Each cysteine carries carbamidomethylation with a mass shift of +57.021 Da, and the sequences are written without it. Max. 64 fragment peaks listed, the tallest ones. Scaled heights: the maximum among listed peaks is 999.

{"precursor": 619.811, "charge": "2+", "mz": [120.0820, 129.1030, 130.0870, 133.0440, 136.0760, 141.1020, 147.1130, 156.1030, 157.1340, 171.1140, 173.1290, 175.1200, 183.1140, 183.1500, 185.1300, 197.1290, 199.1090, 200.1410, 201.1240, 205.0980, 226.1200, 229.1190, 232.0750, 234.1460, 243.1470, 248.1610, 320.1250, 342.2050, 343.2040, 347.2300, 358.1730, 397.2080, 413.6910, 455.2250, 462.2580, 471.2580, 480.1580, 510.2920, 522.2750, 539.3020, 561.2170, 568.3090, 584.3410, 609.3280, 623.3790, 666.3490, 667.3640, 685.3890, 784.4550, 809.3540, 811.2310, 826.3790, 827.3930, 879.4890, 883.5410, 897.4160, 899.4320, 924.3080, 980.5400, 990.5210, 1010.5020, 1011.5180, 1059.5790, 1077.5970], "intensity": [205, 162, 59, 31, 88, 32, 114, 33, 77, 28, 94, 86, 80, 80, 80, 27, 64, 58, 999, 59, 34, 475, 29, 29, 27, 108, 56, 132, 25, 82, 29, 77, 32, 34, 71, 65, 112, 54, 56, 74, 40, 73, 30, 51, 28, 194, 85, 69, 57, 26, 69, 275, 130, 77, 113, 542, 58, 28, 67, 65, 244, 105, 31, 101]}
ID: DIIACGFDVTK
Chance of being right: 99%
Lower-ranked matches: none found
Formula: C54H87N13O18S | Calculated mass: 1237.6013 Da | Cleavages seen: 9 of 10 | Neutral mass: 1237.607 Da
Assigned peaks: 147.1130: y1; 248.1610: y2; 347.2300: y3; 462.2580: y4; 609.3280: y5; 666.3490: y6; 826.3790: y7; 413.6910: y7++; 897.4160: y8; 1010.5020: y9; 229.1190: b2; 342.2050: b3; 129.1030: y1-H2O; 130.0870: y1-NH3; 809.3540: y7-NH3; 201.1240: a2; 157.1340: IA-CO internal; 185.1300: IA internal; 205.0980: GF internal; 232.0750: AC internal; 320.1250: GFD internal; 480.1580: CGFD internal; 120.0820: F immonium; 133.0440: C(cam) immonium

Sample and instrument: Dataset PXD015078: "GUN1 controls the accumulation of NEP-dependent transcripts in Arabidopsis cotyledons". Sampled organism(s): Arabidopsis thaliana. Sample details: strain: Col-0; genotype: wild type; material: seedlings (cotyledons); treatment: none (no lincomycin); time: 6 days after sowing; extract: soluble protein fraction. The peptides come from proteins digested with trypsin. Spectrometer: Q Exactive.